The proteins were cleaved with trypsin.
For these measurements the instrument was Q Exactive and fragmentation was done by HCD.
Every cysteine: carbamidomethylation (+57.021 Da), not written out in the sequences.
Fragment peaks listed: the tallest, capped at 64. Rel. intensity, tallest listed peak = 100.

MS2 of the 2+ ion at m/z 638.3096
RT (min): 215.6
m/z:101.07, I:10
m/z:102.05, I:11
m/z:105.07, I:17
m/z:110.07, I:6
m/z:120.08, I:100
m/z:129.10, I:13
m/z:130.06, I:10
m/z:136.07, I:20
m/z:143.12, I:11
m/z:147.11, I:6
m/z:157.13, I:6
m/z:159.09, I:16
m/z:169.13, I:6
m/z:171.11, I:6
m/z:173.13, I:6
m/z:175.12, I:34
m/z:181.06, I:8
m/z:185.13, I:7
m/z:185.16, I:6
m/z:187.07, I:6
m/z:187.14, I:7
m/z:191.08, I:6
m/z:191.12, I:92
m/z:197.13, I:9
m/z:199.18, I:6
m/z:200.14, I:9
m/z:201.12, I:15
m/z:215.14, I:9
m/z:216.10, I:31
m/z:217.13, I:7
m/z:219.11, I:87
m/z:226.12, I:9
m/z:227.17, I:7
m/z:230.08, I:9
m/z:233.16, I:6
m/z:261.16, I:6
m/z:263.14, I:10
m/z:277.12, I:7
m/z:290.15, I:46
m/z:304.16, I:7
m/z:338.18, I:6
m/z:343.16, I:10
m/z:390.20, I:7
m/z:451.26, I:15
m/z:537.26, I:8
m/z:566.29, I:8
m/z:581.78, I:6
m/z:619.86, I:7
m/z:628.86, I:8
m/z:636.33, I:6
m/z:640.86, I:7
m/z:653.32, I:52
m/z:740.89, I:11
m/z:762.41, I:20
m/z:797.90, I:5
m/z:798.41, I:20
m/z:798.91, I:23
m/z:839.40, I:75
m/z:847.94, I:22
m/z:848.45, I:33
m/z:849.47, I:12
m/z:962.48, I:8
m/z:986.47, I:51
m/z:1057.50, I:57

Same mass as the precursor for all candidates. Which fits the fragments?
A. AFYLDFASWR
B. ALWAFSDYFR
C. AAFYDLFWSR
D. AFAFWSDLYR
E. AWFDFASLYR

Which one? D, AFAFWSDLYR. b and y ions with a match: 3 for A, 2 for B, 3 for C, 10 for D and 3 for E.

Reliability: 0.99
Fragment ions: y1 +R (175.12), y2 +Y (338.18), y3 +L (451.26), y4 +D (566.29), y5 +S (653.32), y6 +W (839.40), y7 +F (986.47), y8 +A (1057.50), b2 +AF (219.11), b3 +A (290.15), a2 (191.12), immonium F (120.08), immonium Y (136.07), immonium W (159.09)